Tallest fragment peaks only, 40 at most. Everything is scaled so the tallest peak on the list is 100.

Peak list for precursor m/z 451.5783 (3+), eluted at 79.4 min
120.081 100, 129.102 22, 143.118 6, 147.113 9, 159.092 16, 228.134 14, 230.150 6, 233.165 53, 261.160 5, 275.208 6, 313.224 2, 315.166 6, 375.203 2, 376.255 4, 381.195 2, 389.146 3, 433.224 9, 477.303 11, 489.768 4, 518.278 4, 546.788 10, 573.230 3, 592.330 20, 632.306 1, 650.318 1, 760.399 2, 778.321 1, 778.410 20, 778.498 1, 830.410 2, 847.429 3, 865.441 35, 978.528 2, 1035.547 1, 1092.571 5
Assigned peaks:
147.113 y1 +K
261.160 y2 +N
375.203 y3 +N
865.441 b7
433.224 b7²⁺
978.528 b8 +L
489.768 b8²⁺
1092.571 b9 +N
546.788 b9²⁺
129.102 y1-H2O
847.429 b7-H2O
228.134 int. LN
120.081 Imm-F
Possible identities:
  SLFM[Oxidation]LKELNNK: 0.45
  KEGFIPSNYVAK: 0.15
Neutral mass: 1351.713 Da

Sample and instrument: The sample was obtained from Homo sapiens. Sample conditions: strain: MDA-MB-231; material: cell lysate; extract: RNA pull-down with biotinylated antisense probe, on-bead tryptic digest. The proteins were cleaved with trypsin. Setup: Orbitrap Exploris 480, HCD.